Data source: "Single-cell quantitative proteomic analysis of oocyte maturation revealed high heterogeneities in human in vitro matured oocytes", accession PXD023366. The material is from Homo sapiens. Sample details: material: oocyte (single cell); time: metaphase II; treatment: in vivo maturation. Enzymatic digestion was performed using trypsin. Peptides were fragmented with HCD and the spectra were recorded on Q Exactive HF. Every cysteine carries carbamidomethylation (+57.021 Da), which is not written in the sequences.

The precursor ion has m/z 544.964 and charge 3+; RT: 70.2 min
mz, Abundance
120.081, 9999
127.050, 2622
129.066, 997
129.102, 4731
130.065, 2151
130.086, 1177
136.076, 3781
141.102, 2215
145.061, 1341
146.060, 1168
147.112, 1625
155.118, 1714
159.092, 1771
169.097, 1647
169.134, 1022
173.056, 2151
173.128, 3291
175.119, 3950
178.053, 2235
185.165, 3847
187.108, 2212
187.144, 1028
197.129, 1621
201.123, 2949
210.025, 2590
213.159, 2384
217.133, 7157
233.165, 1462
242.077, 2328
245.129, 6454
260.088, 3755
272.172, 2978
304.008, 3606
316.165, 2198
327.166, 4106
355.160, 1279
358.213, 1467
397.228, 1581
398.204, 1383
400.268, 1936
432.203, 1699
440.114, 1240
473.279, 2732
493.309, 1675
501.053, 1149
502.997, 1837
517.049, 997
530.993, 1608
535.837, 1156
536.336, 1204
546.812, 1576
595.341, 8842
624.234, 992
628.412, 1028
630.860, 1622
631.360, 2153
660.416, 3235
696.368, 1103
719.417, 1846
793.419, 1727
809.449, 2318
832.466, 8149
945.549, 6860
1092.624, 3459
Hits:
* GDSLAPFLGDFLKPR (0.99)
Explained intensity: 43% | Bonds covered: 11 of 14 | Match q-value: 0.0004 | Precursor neutral mass: 1631.870 Da
Fragment annotation: 120.081 = immonium F | 145.061 = a2 | 173.056 = b2 | 175.119 = y1 | 242.077 = b3-H2O | 260.088 = b3 | 272.172 = y2 | 316.165 = internal APF | 355.160 = b4-H2O | 358.213 = internal PFL | 400.268 = y3 | 473.279 = y8++ | 546.812 = y9++ | 595.341 = y10++ | 630.860 = y11++ | 631.360 = y11++ iso1 | 660.416 = y5 | 832.466 = y7 | 945.549 = y8 | 1092.624 = y9